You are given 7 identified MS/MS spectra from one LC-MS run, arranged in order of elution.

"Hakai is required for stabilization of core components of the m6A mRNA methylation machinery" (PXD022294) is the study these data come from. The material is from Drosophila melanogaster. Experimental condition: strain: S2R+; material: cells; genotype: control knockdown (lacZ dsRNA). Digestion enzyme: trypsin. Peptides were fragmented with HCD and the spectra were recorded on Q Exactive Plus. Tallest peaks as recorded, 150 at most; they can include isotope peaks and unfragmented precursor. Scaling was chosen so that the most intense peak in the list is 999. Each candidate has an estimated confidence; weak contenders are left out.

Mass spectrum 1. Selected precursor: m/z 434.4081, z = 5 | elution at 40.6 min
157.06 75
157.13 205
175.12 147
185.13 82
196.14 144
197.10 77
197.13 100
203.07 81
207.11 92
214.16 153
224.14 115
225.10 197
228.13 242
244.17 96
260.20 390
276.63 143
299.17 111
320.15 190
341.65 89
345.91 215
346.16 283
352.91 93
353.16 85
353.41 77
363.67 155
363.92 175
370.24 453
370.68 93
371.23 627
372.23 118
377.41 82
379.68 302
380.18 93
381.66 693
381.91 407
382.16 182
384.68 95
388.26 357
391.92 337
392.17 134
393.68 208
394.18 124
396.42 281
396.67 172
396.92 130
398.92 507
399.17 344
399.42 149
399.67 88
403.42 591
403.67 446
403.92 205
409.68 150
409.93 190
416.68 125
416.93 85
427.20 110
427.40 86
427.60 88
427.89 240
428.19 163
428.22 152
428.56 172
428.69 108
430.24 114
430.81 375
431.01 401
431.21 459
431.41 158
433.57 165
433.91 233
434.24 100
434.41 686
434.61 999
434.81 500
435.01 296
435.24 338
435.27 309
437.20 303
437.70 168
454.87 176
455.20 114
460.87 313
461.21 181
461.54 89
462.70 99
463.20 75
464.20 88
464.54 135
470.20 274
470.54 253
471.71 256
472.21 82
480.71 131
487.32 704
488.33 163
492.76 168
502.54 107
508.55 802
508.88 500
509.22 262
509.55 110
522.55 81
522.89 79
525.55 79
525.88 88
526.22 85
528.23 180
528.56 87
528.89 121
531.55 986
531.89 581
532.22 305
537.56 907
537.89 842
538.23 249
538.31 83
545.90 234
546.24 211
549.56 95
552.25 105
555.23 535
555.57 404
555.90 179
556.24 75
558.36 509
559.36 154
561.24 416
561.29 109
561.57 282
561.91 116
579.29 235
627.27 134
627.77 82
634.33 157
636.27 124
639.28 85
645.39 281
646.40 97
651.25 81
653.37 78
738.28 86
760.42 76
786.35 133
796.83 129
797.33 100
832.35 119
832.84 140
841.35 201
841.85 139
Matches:
  HREESFSSSHSHDSAVQIK | 99%
Bond coverage: 14 of 18; Protein: LP18708p (nocte, Q9W2U7)
Identified fragments:
  434.61 precursor^5+i
  537.56 b14^3
  537.89 b14^3+i
  508.55 b13^3
  487.32 y4
  434.41 precursor^5
  371.23 y3-NH3
  558.36 y5
  508.88 b13^3+i
  434.81 precursor^5+2i
  431.21 precursor-NH3^5+i
  370.24 y3-H2O
  561.24 b15^3
  431.01 precursor-NH3^5
  260.20 y2
  430.81 precursor-H2O^5
  388.26 y3
  437.20 b7^2
  435.01 precursor^5+3i
  561.57 b15^3+i
  645.39 y6
  470.20 b12^3
  509.22 b13^3+2i
  471.71 b8-H2O^2
  470.54 b12^3+i
  538.23 b14^3+2i
  228.13 int. VQ
  393.68 b6^2
  841.35 b15^2
  225.10 int. SH
  320.15 b5^2
  492.76 y9^2
  437.70 b7^2+i
  428.19 b7-H2O^2
  488.33 y4+i
  431.41 precursor-NH3^5+2i
  559.36 y5+i
  276.63 b4^2
  832.84 b15-NH3^2
  841.85 b15^2+i
  627.27 b11-H2O^2
  786.35 b6
  480.71 b8^2
  796.83 b14-H2O^2
  636.27 b11^2
  394.18 b6^2+i
  832.35 b15-H2O^2
  372.23 y3-NH3+i
  561.91 b15^3+2i
  299.17 int. AVQ
  509.55 b13^3+3i
  561.29 y10^2
  428.69 b7-H2O^2+i
  797.33 b14-H2O^2+i
  646.40 y6+i
  244.17 y4^2
  384.68 b6-H2O^2
  639.28 b5
  627.77 b11-H2O^2+i
  472.21 b8-H2O^2+i
  203.07 int. DS
  197.10 int. SH-CO
  760.42 y7

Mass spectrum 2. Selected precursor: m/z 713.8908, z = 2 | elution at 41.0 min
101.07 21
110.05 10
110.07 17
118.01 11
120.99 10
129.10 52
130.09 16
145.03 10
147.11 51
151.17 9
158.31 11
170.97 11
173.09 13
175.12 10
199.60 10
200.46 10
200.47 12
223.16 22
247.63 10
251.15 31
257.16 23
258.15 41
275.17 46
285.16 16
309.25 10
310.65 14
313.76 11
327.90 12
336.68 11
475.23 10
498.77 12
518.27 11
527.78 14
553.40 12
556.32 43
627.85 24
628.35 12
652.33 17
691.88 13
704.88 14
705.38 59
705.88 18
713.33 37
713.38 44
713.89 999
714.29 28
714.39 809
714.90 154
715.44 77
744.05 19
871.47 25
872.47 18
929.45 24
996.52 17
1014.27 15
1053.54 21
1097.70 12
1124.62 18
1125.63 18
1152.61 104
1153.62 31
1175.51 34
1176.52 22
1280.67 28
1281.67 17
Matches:
  TANLRPGNATGVQK | 90%
Bond coverage: 6 of 13; Protein: LD23647p (Dmel\CG5787, Q9VK59)
Identified fragments:
  713.89 precursor^2
  714.39 precursor^2+i
  714.90 precursor^2+2i
  1152.61 b12
  705.38 precursor-NH3^2
  129.10 y1-H2O
  147.11 y1
  275.17 y2
  556.32 b5
  258.15 y2-NH3
  1153.62 b12+i
  1280.67 b13
  871.47 y9
  627.85 y12^2
  257.16 y2-H2O
  101.07 immonium Q
  1053.54 b11
  872.47 y9+i
  1125.63 a12+i
  1124.62 a12
  705.88 precursor-NH3^2+i
  996.52 b10
  1281.67 b13+i
  130.09 y1-NH3
  285.16 int. GVQ
  704.88 precursor-H2O^2
  173.09 b2
  498.77 b10^2
  628.35 y12^2+i
  518.27 b11-H2O^2

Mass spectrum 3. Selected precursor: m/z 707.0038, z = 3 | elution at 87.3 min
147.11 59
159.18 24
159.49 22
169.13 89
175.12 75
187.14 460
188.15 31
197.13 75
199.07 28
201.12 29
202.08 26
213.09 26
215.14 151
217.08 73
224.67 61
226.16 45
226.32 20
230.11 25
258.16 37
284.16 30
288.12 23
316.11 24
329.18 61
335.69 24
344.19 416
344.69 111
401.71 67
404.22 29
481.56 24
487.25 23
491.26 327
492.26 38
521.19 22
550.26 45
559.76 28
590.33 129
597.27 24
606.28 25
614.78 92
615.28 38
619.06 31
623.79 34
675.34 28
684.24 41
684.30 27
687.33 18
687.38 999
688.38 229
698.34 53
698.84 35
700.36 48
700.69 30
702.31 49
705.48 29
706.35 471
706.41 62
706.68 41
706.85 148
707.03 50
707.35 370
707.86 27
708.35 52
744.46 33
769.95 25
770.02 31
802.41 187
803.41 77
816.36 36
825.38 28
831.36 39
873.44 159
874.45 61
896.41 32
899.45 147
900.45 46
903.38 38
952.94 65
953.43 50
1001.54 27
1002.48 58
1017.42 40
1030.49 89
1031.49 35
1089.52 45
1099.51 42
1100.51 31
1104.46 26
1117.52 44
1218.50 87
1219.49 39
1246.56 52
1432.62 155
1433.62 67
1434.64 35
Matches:
  TINSPKEEMSEADPVSTQR | 99%
Bond coverage: 12 of 18
Identified fragments:
  687.38 y6
  187.14 a2
  344.19 y6^2
  491.26 y4
  688.38 y6+i
  802.41 y7
  873.44 y8
  1432.62 b13
  215.14 b2
  899.45 b8
  590.33 y5
  344.69 y6^2+i
  614.78 b11-H2O^2
  1030.49 b9
  803.41 y7+i
  175.12 y1
  197.13 b2-H2O
  217.08 int. SE
  1433.62 b13+i
  401.71 y7^2
  952.94 y17^2
  874.45 y8+i
  329.18 b3
  1002.48 y9
  1246.56 b11
  702.31 int. PKEEMS
  900.45 b8+i
  226.16 int. PK
  550.26 b10-H2O^2
  1089.52 y10
  1117.52 b10
  1099.51 b10-H2O
  615.28 int. PKEEM
  492.26 y4+i
  1031.49 b9+i
  1434.64 b13+2i
  623.79 b11^2
  188.15 a2+i
  1100.51 b10-H2O+i
  284.16 int. PVS
  404.22 y3
  199.07 int. SE-H2O
  213.09 int. DP
  202.08 int. NS
  230.11 int. TQ
  316.11 int. EAD
  288.12 int. SEA

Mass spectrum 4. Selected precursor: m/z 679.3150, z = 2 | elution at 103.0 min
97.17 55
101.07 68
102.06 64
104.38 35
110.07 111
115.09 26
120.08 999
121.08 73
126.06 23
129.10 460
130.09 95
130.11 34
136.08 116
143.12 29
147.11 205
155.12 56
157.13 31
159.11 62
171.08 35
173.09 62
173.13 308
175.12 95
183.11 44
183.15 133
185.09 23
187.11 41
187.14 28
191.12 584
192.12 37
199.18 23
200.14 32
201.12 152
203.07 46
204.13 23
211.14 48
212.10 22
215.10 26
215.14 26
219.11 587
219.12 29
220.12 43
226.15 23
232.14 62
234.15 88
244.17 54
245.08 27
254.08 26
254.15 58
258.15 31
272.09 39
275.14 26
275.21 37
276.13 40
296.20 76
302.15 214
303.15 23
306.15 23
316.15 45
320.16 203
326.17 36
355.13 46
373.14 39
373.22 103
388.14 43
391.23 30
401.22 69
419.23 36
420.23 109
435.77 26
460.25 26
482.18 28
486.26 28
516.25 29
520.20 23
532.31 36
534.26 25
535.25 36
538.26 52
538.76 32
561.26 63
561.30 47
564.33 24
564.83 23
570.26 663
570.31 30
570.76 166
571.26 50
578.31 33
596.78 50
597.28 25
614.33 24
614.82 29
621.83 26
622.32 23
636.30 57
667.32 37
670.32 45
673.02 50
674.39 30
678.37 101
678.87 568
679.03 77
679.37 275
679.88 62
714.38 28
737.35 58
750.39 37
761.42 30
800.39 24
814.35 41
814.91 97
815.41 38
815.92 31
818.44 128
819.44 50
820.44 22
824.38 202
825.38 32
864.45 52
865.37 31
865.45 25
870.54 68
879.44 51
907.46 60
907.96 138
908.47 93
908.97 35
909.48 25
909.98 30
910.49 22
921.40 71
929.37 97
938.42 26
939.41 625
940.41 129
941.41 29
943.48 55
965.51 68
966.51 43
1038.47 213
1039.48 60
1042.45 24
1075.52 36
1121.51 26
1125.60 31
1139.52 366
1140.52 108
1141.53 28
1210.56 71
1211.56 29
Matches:
  AFPLDM[+15.9949]SQYNR | 95%
Bond coverage: 6 of 10; Protein: SD01848p (CPT2, Q8MQY1)
Identified fragments:
  120.08 immonium F
  570.26 y9^2
  219.11 b2
  191.12 a2
  1139.52 y9
  570.76 y9^2+i
  136.08 immonium Y
  1140.52 y9+i
  929.37 y7
  175.12 y1
  121.08 immonium F+i
  101.07 immonium Q
  561.26 y9-H2O^2
  538.26 y9-CH4SO^2
  571.26 y9^2+2i
  220.12 b2+i
  814.35 y6
  667.32 y5
  192.12 a2+i
  326.17 int. PLD
  1075.52 y9-CH4SO
  538.76 y9-CH4SO^2+i
  865.37 y7-CH4SO
  1141.53 y9+2i
  1121.51 y9-H2O
  1042.45 y8

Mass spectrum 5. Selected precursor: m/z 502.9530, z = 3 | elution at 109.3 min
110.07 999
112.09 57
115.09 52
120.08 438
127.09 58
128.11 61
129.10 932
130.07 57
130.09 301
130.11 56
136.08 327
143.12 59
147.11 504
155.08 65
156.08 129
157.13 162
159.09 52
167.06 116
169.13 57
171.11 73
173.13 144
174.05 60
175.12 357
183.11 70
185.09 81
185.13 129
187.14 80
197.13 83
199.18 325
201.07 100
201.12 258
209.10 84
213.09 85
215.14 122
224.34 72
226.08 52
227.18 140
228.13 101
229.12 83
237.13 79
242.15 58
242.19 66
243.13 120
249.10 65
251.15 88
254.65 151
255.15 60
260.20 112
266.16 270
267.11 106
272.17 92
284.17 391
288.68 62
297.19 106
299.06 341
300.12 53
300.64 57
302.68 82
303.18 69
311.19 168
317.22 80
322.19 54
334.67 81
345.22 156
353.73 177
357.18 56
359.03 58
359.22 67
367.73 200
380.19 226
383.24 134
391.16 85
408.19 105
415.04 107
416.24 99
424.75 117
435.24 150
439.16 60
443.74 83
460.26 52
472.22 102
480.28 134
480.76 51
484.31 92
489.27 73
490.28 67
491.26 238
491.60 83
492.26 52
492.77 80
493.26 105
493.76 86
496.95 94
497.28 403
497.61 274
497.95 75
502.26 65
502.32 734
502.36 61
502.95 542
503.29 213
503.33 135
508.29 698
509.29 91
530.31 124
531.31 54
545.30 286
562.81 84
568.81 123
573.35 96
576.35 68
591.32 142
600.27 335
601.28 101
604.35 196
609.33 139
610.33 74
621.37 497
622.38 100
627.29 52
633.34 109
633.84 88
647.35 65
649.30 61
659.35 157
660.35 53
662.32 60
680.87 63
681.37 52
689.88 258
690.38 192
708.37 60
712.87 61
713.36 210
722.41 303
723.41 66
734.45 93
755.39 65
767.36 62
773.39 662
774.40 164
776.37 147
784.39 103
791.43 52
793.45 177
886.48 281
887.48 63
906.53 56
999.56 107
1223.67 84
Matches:
  KLEHLINEFVHK | 99%
Bond coverage: 11 of 11; Protein: Dynein heavy chain, cytoplasmic (Dhc64C, P37276)
Identified fragments:
  110.07 immonium H
  129.10 y1-H2O
  508.29 b4
  773.39 y6
  502.95 precursor^3
  147.11 y1
  621.37 b5
  120.08 immonium F
  497.28 precursor-NH3^3
  284.17 y2
  199.18 int. LI-CO
  130.09 y1-NH3
  886.48 y7
  497.61 precursor-NH3^3+i
  266.16 y2-H2O
  689.88 y11^2
  491.26 b4-NH3
  380.19 int. LEH
  503.29 precursor^3+i
  367.73 b6^2
  604.35 b5-NH3
  690.38 y11^2+i
  311.19 b5^2
  774.40 y6+i
  659.35 y5
  254.65 b4^2
  227.18 int. LI
  383.24 y3
  530.31 y4
  568.81 y9^2
  215.14 int. LE-CO
  243.13 int. LE
  424.75 b7^2
  633.34 y10^2
  999.56 y8
  267.11 int. EH
  228.13 int. IN
  622.38 b5+i
  416.24 b7-NH3^2
  496.95 precursor-H2O^3
  734.45 b6
  509.29 b4+i
  251.15 int. HL
  633.84 y10^2+i
  391.16 int. NEF
  562.81 b9^2
  1223.67 b10
  443.74 y7^2
  302.68 b5-NH3^2
  237.13 int. VH
  497.95 precursor-NH3^3+2i
  489.27 b8^2
  359.22 b6-NH3^2
  242.19 b2
  755.39 y6-H2O
  249.10 int. EH-H2O
  680.87 b11^2
  887.48 y7+i
  130.11 y1-H2O+i
  531.31 y4+i
  660.35 y5+i
  492.26 b4-NH3+i
  480.76 b8-NH3^2
Apparently also in the isolation window: ERGEQLAIEYGIK, charge 3, m/z 502.60; its peaks: y2 260.20, y3 317.22, b4 472.22, y4 480.28, b5 600.27, y5 609.33, b6 713.36, y6 722.41, y7 793.45, y8 906.53

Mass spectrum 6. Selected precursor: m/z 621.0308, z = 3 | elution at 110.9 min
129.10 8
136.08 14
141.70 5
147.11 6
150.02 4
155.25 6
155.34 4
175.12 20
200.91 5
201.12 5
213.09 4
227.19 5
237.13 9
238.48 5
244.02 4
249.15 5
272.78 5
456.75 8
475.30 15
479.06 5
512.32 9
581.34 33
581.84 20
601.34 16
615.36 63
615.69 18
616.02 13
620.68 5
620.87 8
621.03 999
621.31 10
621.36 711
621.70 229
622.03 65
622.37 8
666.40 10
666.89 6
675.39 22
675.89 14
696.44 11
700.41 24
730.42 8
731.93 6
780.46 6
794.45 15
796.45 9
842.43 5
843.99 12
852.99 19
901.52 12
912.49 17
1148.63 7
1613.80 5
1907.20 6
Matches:
  RLLELAPRPDVAQQVR | 99%
Bond coverage: 11 of 15; Protein: Coatomer subunit alpha (alphaCOP, O77285)
Identified fragments:
  621.03 precursor^3
  621.36 precursor^3+i
  621.70 precursor^3+2i
  622.03 precursor^3+3i
  615.36 precursor-NH3^3
  581.34 b10^2
  700.41 y6
  675.39 y12^2
  175.12 y1
  581.84 b10^2+i
  852.99 y15^2
  615.69 precursor-NH3^3+i
  912.49 y8
  601.34 y5
  475.30 b8^2
  794.45 b14^2
  675.89 y12^2+i
  616.02 precursor-NH3^3+2i
  843.99 b15^2
  696.44 b6
  666.40 b12^2
  512.32 b4
  796.45 y14^2
  730.42 b13^2
  456.75 y8^2
  666.89 b12^2+i
  213.09 int. PD

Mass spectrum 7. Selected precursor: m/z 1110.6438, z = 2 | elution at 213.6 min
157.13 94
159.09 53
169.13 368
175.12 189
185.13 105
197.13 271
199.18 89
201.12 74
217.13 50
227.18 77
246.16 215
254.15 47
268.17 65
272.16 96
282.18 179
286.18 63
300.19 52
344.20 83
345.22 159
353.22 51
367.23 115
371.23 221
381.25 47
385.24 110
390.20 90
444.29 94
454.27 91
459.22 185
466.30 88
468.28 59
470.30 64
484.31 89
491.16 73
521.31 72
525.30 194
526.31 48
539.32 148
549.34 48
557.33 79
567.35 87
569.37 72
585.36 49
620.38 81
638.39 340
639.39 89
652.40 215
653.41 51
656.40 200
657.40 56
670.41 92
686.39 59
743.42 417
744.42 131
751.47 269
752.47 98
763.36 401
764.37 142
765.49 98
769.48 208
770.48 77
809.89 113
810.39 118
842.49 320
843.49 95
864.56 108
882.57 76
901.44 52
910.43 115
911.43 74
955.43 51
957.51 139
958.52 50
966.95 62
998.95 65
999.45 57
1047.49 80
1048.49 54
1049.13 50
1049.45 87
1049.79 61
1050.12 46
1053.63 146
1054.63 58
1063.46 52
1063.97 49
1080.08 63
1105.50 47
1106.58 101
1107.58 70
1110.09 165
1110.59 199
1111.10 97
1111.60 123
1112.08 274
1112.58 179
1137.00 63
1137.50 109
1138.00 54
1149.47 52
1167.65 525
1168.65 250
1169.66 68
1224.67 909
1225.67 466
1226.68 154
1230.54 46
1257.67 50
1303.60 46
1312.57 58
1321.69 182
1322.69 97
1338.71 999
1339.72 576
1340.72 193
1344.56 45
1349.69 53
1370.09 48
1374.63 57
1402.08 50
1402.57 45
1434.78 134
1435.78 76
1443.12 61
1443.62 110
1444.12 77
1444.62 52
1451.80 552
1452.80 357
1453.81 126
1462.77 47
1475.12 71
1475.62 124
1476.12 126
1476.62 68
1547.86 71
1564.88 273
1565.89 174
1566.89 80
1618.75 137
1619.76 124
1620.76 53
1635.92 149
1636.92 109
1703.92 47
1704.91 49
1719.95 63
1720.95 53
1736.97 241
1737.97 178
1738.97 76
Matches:
  VTVAITALLNGPLDVGNQVVAR | 99%
Bond coverage: 18 of 21; Protein: SD10334p (unc-45, Q960B1)
Identified fragments:
  1338.71 y13
  1224.67 y12
  1339.72 y13+i
  1451.80 y14
  1167.65 y11
  1225.67 y12+i
  743.42 y7
  1452.80 y14+i
  638.39 b7-H2O
  842.49 y8
  1564.88 y15
  751.47 b8-H2O
  1168.65 y11+i
  1736.97 y17
  371.23 b4
  246.16 y2
  769.48 b8
  656.40 b7
  1340.72 y13+2i
  175.12 y1
  1321.69 y13-NH3
  282.18 b3-H2O
  1737.97 y17+i
  1565.89 y15+i
  345.22 y3
  1226.68 y12+2i
  1635.92 y16
  1053.63 b11
  957.51 y9
  1434.78 y14-NH3
  744.42 y7+i
  1453.81 y14+2i
  385.24 int. TVAI
  1636.92 y16+i
  864.56 b9-H2O
  185.13 int. AI
  752.47 b8-H2O+i
  1322.69 y13-NH3+i
  272.16 int. TVA
  843.49 y8+i
  444.29 y4
  157.13 int. AI-CO
  199.18 int. LL-CO
  484.31 b5
  639.39 b7-H2O+i
  466.30 b5-H2O
  567.35 b6-H2O
  1566.89 y15+2i
  770.48 b8+i
  227.18 int. LL
  1435.78 y14-NH3+i
  1738.97 y17+2i
  882.57 b9
  201.12 b2
  1547.86 y15-NH3
  1169.66 y11+2i
  268.17 int. GPL
  1719.95 y17-NH3
  286.18 int. AIT
  686.39 y6
  1054.63 b11+i
  657.40 b7+i
  1720.95 y17-NH3+i
  300.19 b3
  353.22 b4-H2O
  958.52 y9+i
  585.36 b6
  254.15 int. TVA-H2O